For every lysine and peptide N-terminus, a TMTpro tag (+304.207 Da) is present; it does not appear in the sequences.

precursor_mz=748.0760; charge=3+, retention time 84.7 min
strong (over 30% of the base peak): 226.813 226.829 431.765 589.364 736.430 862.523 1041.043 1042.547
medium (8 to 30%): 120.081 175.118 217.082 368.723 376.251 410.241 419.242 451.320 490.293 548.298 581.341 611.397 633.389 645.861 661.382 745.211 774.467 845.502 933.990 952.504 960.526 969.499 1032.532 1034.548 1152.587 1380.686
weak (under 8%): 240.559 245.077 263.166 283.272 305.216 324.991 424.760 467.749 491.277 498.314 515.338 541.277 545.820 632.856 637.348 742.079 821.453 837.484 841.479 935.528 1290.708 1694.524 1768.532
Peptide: AGGVFTDEAIDAYIALRR
Confidence in the match: 0.99
Alternative assignments: none
Monoisotopic mass: 2241.2078 Da | Intensity explained: 51% | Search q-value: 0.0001 | Order not fixed by the main ion series: I10-D11, A12-I14, A15-R17
Fragment assignments:
y1: 175.12
y4: 515.34
y7: 862.52
y7 2+: 431.77
y9 2+: 545.82
y10 2+: 581.34
y11: 1290.71
y11 2+: 645.86
y17 2+: 933.99
b1: 376.25
b3: 490.29
b4: 589.36
b5: 736.43
b6: 837.48
b7: 952.50
b9: 1152.59
b11: 1380.69
b17 2+: 1034.55
y4-NH3: 498.31
y5-NH3: 611.40
y6-NH3: 774.47
y7-NH3: 845.50
y8-NH3: 960.53
y11-NH3 2+: 637.35
precursor-H2O 3+: 742.08
int. TD: 217.08
int. DE: 245.08
Imm-F: 120.08
whole tag: 305.22

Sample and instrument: Protease used: trypsin. Data acquired on Orbitrap Fusion Lumos.